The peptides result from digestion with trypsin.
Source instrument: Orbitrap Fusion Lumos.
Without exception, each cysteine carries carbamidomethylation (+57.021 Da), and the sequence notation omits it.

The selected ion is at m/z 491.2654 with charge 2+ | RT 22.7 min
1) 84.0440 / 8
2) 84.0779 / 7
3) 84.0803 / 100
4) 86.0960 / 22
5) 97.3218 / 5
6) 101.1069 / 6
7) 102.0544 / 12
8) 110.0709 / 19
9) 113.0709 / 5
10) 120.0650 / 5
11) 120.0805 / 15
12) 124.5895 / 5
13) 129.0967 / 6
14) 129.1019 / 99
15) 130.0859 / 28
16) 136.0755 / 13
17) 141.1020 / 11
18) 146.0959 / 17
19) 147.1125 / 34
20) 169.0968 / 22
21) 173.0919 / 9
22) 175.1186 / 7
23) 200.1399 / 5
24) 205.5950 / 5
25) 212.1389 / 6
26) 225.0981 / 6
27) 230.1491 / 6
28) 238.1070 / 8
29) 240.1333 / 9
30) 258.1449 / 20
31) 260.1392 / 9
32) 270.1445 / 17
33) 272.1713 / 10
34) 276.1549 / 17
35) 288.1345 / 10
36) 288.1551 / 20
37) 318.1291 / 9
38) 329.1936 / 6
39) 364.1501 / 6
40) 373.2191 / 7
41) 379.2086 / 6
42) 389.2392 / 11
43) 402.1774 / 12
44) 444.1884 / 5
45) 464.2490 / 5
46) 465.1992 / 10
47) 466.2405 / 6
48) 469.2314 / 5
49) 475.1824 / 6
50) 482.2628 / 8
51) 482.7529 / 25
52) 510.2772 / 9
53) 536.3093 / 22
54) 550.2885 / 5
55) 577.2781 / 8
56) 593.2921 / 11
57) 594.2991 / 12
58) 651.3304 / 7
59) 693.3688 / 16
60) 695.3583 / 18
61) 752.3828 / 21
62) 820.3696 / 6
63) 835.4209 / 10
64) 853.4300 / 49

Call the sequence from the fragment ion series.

Taking the precursor at m/z 491.2654 with its charge of 2+, we get a neutral mass of 980.516 Da.

The y ladder begins at 19.018 (water plus a proton) and is read from the C-terminus:
y1 147.1125: +128.0947 = K
y2 276.1549: +129.0424 = E
y3 389.2392: +113.0843 = L/I
y4 536.3093: +147.0701 = F
y5 651.3304: +115.0211 = D
y6 752.3828: +101.0524 = T
y7 853.4300: +101.0472 = T
MH+ minus the last y ion: 128.09 = K

Beginning at a proton (1.007), read the b ions from the N-terminus:
b2 230.1491: +229.1418 = a gap consistent with K + T
b 593.2921: +363.1430 = residues not identified by this step
b 835.4209: +242.1288 = a gap consistent with E + L/I, or K + N
Delta mass, final b ion to full peptide (MH+ minus water): 128.09 = K

Calculated mass 980.518 Da; matched peptide KTTDFIEK. Telling L from I takes more than these masses.

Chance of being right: 0.99
Marked peaks:
y1: 147.1125
y2: 276.1549
y3: 389.2392
y4: 536.3093
y5: 651.3304
y6: 752.3828
y7: 853.4300
b2: 230.1491
b5: 593.2921
b7: 835.4209
y1-18: 129.1019
y1-17: 130.0859
y2-18: 258.1449
b2-18: 212.1389
a1: 101.1069
p-18^2: 482.2628
p-17^2: 482.7529
int(TTD): 318.1291
int(TDF): 364.1501
int(TTDF): 465.1992
immonium E-18: 84.0440
immonium K-17: 84.0803
immonium L/I: 86.0960
immonium E: 102.0544
immonium F: 120.0805